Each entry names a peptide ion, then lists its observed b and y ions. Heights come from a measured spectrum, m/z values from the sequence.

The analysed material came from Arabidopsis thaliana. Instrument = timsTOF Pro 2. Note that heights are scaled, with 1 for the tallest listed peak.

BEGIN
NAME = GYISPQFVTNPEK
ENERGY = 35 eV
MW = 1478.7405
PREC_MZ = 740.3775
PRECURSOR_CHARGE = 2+
# Product m/z	int	Annotation
373.208	0.45	y3
487.251	0.34	y4
518.261	0.70	b5
588.299	0.66	y5
687.367	0.78	y6
834.436	0.16	y7
962.494	0.48	y8
1059.547	1.00	y9
1146.579	0.22	y10
END

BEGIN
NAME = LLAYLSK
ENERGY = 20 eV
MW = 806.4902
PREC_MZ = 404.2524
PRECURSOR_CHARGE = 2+
# Product m/z	int	Annotation
227.175	0.67	b2
234.145	0.95	y2
298.213	0.59	b3
347.229	0.70	y3
510.292	0.37	y4
581.329	0.76	y5
694.413	1.00	y6
END

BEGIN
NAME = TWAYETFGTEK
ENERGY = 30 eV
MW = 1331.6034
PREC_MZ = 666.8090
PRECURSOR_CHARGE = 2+
# Product m/z	int	Annotation
288.134	0.62	b2
581.293	0.40	y5
682.341	0.72	y6
752.325	0.39	b6
811.383	1.00	y7
974.447	0.30	y8
1045.484	0.55	y9
END

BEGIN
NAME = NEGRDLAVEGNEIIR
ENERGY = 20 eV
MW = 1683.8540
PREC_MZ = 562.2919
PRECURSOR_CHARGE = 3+
# Product m/z	int	Annotation
288.203	0.60	y2
415.722	0.70	y7^2
492.741	0.45	b9^2
530.330	0.59	y4
557.317	1.00	y10^2
644.373	0.18	y5
701.394	0.29	y6
756.363	0.42	b7
830.437	0.35	y7
855.432	0.27	b8
929.505	0.43	y8
END

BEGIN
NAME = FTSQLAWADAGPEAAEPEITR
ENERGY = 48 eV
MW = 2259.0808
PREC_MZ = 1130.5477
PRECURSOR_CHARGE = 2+
# Product m/z	int	Annotation
464.214	0.49	b4
615.346	1.00	y5
648.335	0.85	b6
744.389	0.85	y6
815.426	0.85	y7
834.414	0.36	b7
886.463	0.94	y8
905.452	0.44	b8
1091.516	0.53	b10
1148.537	0.30	b11
1169.580	0.68	y11
1355.644	0.34	y13
1426.681	0.33	y14
1445.670	0.58	b14
1645.749	0.17	b16
END

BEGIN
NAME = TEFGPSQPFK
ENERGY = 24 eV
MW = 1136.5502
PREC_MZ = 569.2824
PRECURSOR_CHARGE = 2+
# Product m/z	int	Annotation
391.234	0.42	y3
435.187	0.34	b4
703.377	0.65	y6
760.399	1.00	y7
907.467	0.41	y8
END

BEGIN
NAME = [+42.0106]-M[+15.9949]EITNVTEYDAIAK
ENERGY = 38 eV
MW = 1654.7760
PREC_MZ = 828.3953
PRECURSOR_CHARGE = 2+
# Product m/z	int	Annotation
319.096	0.51	b2
331.234	1.00	y3
533.228	0.81	b4
680.361	0.27	y6
746.339	0.70	b6
809.404	0.51	y7
910.452	0.52	y8
976.429	0.41	b8
1009.520	0.47	y9
1123.563	0.43	y10
1224.611	0.36	y11
1337.695	0.39	y12
END

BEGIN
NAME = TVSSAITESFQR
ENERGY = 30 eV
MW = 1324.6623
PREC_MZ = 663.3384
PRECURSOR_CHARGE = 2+
# Product m/z	int	Annotation
288.155	0.77	b3
537.278	0.91	y4
559.309	0.55	b6
666.321	0.81	y5
767.368	0.78	y6
880.452	1.00	y7
951.489	0.87	y8
1038.521	0.22	y9
1125.553	0.82	y10
END

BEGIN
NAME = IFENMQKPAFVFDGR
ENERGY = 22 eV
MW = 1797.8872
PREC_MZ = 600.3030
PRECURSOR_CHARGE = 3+
# Product m/z	int	Annotation
494.750	0.84	b8^2
635.286	0.42	b5
705.353	0.72	y12^2
740.373	0.38	y6
769.875	1.00	y13^2
843.409	0.35	y14^2
908.462	0.58	y8
1036.557	0.37	y9
END

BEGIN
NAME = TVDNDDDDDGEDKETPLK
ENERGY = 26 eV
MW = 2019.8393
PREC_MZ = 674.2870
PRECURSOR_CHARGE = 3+
# Product m/z	int	Annotation
430.193	0.59	b4
458.297	0.41	y4
508.767	0.89	y9^2
681.307	0.65	y12^2
796.334	0.53	y14^2
853.355	0.65	y15^2
910.869	1.00	y16^2
960.403	0.35	y17^2
1016.526	0.26	y9
END

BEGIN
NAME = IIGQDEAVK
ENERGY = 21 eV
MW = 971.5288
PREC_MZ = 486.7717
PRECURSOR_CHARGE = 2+
# Product m/z	int	Annotation
227.175	0.06	b2
446.261	0.25	y4
561.288	0.28	y5
689.346	0.21	y6
746.368	1.00	y7
826.430	0.19	b8
859.452	0.20	y8
END

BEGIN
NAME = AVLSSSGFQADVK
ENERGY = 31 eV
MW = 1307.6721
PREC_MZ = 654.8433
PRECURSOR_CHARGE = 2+
# Product m/z	int	Annotation
284.197	1.00	b3
371.229	0.64	b4
560.304	0.86	y5
707.372	0.88	y6
764.394	0.93	y7
851.426	0.86	y8
938.458	0.77	y9
1025.490	0.74	y10
1138.574	0.95	y11
END

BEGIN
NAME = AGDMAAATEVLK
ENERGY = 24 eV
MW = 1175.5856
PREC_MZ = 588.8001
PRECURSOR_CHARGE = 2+
# Product m/z	int	Annotation
244.093	0.40	b3
359.265	0.54	y3
375.133	0.26	b4
446.170	1.00	b5
488.308	0.13	y4
517.208	0.10	b6
588.245	0.26	b7
589.356	0.42	y5
660.393	0.32	y6
731.430	0.39	y7
802.467	0.04	y8
933.507	0.39	y9
END

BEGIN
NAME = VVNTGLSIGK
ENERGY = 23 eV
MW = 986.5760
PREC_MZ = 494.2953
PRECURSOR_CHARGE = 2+
# Product m/z	int	Annotation
404.250	0.66	y4
574.356	0.30	y6
675.404	0.39	y7
789.446	1.00	y8
888.515	0.35	y9
END